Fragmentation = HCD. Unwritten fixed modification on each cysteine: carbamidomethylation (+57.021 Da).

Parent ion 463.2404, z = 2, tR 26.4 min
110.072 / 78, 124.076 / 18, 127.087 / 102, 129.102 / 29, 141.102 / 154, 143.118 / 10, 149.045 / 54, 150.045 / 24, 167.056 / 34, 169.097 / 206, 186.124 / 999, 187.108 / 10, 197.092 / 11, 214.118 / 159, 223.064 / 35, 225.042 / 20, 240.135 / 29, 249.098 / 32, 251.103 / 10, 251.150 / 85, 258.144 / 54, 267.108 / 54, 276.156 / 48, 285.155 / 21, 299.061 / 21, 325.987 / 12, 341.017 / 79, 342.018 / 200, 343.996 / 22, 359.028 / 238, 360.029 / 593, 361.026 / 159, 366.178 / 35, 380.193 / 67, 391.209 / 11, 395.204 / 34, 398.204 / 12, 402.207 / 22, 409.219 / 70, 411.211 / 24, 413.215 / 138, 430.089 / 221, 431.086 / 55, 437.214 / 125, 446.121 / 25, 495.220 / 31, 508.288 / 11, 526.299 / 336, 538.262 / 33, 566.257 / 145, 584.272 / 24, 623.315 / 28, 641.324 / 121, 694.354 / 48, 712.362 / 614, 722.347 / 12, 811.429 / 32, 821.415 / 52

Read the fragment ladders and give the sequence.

The precursor appears at m/z 463.2404 with charge 2+; its neutral mass is 924.466 Da.

y ladder as read from the C-terminus, with water plus a proton (19.018) as the base:
y2 276.156: +257.138 = a gap, perhaps E + K, or R + T
y3 413.215: +137.059 = H
y4 526.299: +113.084 = L/I
y5 641.324: +115.025 = D
y6 712.362: +71.038 = A
y7 811.429: +99.067 = V
Spacing between the final y ion and MH+: 114.04 = N

The b-ion series, read from the N-terminus, with a start of 1.007 (one proton):
b2 214.118: +213.111 = a gap, perhaps G + R, or N + V
b3 285.155: +71.037 = A

Result: NVADLH(257.138 Da), incomplete where a mass is shown. Read L as L or I.

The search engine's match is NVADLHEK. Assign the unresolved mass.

- EK: calculated 257.138, observed 257.138
Total: 924.466 Da calculated, 924.466 Da from the precursor.

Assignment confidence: 0.99
What each peak is: 276.156 [y2+], 413.215 [y3+], 526.299 [y4+], 641.324 [y5+], 712.362 [y6+], 811.429 [y7+], 214.118 [b2+], 285.155 [b3+], 129.102 [y1-H2O+], 258.144 [y2-H2O+], 395.204 [y3-H2O+], 508.288 [y4-H2O+], 623.315 [y5-H2O+], 694.354 [y6-H2O+], 197.092 [b2-NH3+], 186.124 [a2+], 249.098 [HE-H2O internal], 251.150 [LH internal], 267.108 [HE internal], 366.178 [DLH internal], 380.193 [LHE internal], 437.214 [ADLH internal], 495.220 [DLHE internal], 110.072 [imm H]